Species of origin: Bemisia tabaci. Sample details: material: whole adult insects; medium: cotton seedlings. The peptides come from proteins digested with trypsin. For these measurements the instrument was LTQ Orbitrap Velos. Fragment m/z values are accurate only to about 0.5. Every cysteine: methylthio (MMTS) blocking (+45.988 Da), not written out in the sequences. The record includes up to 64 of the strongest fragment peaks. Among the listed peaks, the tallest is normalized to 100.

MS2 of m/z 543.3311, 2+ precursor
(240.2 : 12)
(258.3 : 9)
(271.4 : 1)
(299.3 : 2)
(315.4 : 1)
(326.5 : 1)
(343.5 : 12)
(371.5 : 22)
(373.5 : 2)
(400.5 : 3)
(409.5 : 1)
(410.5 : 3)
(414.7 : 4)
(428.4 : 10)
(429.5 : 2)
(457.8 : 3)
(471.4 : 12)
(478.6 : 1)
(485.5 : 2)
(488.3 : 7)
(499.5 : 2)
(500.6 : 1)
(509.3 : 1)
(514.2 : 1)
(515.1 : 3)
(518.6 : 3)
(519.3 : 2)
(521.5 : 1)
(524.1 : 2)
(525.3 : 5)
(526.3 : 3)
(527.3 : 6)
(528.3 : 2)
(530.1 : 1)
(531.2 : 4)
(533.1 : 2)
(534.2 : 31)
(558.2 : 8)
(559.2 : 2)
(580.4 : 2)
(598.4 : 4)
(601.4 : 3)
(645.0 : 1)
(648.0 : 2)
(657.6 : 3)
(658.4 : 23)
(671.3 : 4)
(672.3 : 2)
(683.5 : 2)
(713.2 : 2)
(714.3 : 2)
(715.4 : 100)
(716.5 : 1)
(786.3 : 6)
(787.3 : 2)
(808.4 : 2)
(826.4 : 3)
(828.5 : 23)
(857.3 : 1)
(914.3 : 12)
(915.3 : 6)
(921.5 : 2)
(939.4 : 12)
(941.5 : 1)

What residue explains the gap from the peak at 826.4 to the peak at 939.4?
The distance between the peaks is 113.0, which fits the residue mass of leucine or isoleucine (L/I), 113.1.

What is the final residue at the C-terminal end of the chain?
It is lysine (K).

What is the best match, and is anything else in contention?
GSLIGGLDIIK [firm, 99%]

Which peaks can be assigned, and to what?
b3-H2O 240.2; b3 258.3; y8 2+ 414.7; b5 428.4; b5 iso1 429.5; y9 2+ 471.4; y4 488.3; p-H2O 2+ 534.2; b7-H2O 580.4; b7 598.4; y5 601.4; y6 658.4; y7 715.4; y7 iso1 716.5; b9 826.4; y8 828.5; b10 939.4